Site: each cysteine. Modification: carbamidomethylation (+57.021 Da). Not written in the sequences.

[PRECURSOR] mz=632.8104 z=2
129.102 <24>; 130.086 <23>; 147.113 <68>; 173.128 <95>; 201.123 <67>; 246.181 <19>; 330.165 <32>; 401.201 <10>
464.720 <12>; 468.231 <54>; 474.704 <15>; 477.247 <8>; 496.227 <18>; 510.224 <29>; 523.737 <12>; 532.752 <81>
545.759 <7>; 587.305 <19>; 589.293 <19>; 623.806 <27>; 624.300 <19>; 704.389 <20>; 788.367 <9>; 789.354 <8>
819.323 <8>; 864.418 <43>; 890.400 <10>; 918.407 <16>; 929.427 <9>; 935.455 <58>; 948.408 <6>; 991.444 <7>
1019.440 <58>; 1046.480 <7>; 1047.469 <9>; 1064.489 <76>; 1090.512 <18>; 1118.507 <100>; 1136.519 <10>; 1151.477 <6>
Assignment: SLEACARCAVK, 99%
Calculated monoisotopic mass: 1263.6064 Da
Mass error: -0.1 ppm
Explained intensity: 88%
Cleavages seen: 9 of 10
Peak assignments:
- y1-H2O, 129.102
- y1-NH3, 130.086
- y1, 147.113
- a2, 173.128
- b2, 201.123
- y2, 246.181
- b3, 330.165
- b4, 401.201
- y8++, 468.231
- b8++, 474.704
- y4, 477.247
- b9++, 510.224
- y9++, 532.752
- y10++, 589.293
- parent-H2O++, 623.806
- parent-NH3++, 624.300
- y6, 704.389
- b7, 788.367
- y7, 864.418
- y8, 935.455
- b8, 948.408
- a9, 991.444
- b9, 1019.440
- y9-H2O, 1046.480
- y9-NH3, 1047.469
- y9, 1064.489
- a10, 1090.512
- b10, 1118.507

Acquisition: Sample conditions: run type: standard. Fragmentation technique: HCD. Material: synthetic peptides.